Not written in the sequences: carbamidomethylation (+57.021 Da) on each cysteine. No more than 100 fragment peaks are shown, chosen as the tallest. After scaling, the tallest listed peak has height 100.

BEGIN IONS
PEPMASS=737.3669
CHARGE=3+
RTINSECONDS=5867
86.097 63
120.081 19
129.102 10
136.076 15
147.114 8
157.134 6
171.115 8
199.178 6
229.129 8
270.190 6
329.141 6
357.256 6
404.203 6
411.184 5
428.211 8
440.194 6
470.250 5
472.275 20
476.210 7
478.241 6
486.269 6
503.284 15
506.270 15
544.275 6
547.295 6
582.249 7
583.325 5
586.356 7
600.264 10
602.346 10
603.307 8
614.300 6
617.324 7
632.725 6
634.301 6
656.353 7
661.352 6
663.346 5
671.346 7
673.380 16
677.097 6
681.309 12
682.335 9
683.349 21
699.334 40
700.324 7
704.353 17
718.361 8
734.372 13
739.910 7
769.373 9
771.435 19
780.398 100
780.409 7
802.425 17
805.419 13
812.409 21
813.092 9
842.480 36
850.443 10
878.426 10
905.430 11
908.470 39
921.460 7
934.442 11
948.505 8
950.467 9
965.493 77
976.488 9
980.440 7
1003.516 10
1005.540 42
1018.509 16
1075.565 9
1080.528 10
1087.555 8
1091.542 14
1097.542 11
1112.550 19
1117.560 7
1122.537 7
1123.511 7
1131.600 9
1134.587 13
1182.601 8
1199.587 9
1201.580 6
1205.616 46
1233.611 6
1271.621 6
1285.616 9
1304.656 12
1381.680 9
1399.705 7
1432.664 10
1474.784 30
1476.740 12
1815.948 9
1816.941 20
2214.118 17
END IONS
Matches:
  QEAVGDVIQASFYEAVVEQK | secure, 99%
Chemical formula: C98H152N24O34 | Theoretical neutral mass: 2209.0903 Da | Intensity explained: 30% | Bonds covered: 13 of 19 | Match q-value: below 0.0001 | Source protein: Trigger factor (tig, C3JYK1) | Species: Pseudomonas fluorescens | Precursor neutral mass: 2209.079 Da
Peaks accounted for:
147.11: y1
503.28: y4
602.35: y5
673.38: y6
802.43: y7
965.49: y8
1112.55: y9
1199.59: y10
329.14: b3
428.21: b4
600.26: b6
699.33: b7
812.41: b8
129.10: y1-H2O
656.35: y6-NH3
1381.68: y12-NH3
411.18: b4-NH3
582.25: b6-H2O
681.31: b7-H2O
1080.53: b11-H2O
86.10: imm. L/I
120.08: imm. F
136.08: imm. Y

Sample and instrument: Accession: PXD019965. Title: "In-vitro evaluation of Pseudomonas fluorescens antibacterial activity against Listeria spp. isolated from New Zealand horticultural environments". The sample derives from Pseudomonas fluorescens. Sample details: material: cells; medium: BHI broth; time: 24 h growth; extract: whole-cell lysate, tryptic digest. Proteolysis: trypsin. The measurements were made on TripleTOF 6600.